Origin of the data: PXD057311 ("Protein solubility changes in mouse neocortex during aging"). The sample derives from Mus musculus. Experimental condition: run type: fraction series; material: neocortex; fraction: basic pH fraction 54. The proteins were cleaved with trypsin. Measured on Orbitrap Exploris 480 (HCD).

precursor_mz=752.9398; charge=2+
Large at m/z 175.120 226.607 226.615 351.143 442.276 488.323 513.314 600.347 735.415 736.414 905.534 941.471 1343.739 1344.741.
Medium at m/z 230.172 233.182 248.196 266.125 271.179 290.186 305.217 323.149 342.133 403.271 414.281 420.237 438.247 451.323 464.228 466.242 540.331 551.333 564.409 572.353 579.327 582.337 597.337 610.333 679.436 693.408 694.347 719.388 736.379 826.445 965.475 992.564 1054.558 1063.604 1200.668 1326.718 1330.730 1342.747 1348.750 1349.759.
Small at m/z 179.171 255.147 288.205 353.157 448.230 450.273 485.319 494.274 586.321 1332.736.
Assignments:
451.323	y(1)
564.409	y(2)
679.436	y(3)
905.534	y(5)
992.564	y(6)
1063.604	y(7)
442.276	b(1)
513.314	b(2)
600.347	b(3)
826.445	b(5)
941.471	b(6)
1054.558	b(7)
582.337	b(3)-H2O
414.281	a(1)
485.319	a(2)
572.353	a(3)
342.133	int PED
305.217	intact tag
Candidate: (+304.21)-HASPEDIK(+304.21) - 99%
Modified residues: a TMTpro tag on the N-terminus and a TMTpro tag on K8
Molecular formula: C54[13C]14H111N13[15N]4O20
Intensity explained: 32%
Backbone bonds with an ion: 6 of 7
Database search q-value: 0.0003
Protein: DnaJ homolog subfamily B member 6 (Dnajb6, O54946)
Protein positions: 13-20
Precursor neutral mass: 1503.865 Da